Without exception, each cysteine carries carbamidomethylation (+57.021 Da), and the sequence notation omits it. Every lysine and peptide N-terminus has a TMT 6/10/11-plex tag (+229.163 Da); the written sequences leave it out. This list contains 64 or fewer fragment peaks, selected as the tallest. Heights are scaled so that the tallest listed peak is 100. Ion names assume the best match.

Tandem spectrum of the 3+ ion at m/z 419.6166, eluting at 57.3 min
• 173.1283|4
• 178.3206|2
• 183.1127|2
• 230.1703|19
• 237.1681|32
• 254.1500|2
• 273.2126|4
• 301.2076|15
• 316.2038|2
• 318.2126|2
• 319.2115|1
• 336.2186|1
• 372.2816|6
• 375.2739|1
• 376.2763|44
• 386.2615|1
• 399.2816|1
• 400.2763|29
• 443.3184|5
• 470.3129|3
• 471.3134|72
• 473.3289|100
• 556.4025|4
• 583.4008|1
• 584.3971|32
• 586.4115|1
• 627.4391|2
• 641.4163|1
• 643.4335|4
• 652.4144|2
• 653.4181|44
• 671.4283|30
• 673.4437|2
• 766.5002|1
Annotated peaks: y1 (376.2763), y2 (473.3289), y2++ (237.1681), y3 (586.4115), y4 (673.4437), b1 (301.2076), b2 (400.2763), b3 (471.3134), b4 (584.3971), b5 (671.4283), y7-NH3++ (470.3129), b5-H2O (653.4181), b6-H2O (766.5002), a1 (273.2126), a2 (372.2816), a3 (443.3184), a4 (556.4025), a5 (643.4335), cleaved tag (230.1703)
Shortlist:
* AVAISLPK | 99%
Formula: C53[13C]8H107N11[15N]2O14; Monoisotopic mass: 1255.8270 Da; Share of listed intensity explained: 95%; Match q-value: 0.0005; Protein match: Serpin H1 (SERPINH1, P50454); Position in protein: 301-308; Precursor neutral mass: 1255.828 Da

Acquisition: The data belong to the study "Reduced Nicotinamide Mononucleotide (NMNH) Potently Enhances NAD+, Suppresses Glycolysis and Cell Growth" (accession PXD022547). The origin of the sample is Homo sapiens. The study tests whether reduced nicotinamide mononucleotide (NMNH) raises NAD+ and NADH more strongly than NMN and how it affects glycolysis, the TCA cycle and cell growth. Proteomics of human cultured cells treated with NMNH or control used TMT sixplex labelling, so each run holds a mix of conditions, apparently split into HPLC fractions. Conditions of this sample: material: cultured cells. Proteins were subjected to digestion with trypsin. Fragmentation by HCD; spectra measured on Orbitrap Fusion Lumos.